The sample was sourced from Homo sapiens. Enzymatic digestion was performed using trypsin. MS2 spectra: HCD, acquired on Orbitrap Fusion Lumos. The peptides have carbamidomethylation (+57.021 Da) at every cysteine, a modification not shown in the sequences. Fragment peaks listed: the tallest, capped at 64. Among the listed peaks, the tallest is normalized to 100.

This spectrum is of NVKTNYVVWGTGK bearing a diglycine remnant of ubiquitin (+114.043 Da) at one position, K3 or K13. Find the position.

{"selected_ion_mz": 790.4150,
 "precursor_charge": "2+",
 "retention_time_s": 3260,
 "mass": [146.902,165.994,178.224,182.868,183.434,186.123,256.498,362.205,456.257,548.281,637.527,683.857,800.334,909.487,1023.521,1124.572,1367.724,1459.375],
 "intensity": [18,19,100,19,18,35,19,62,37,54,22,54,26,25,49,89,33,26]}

NVK(gg)TNYVVWGTGK, modified at K3. y4+ at 362.205, y5+ at 548.281 and y10+ at 1124.572: consistent with K3, not with K13.

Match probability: 0.99
Annotation:
| m/z | ion |
|---|---|
| 362.205 | y4+ |
| 548.281 | y5+ |
| 909.487 | y8+ |
| 1023.521 | y9+ |
| 1124.572 | y10+ |
| 683.857 | y11++ |
| 456.257 | b3+ |
| 186.123 | a2+ |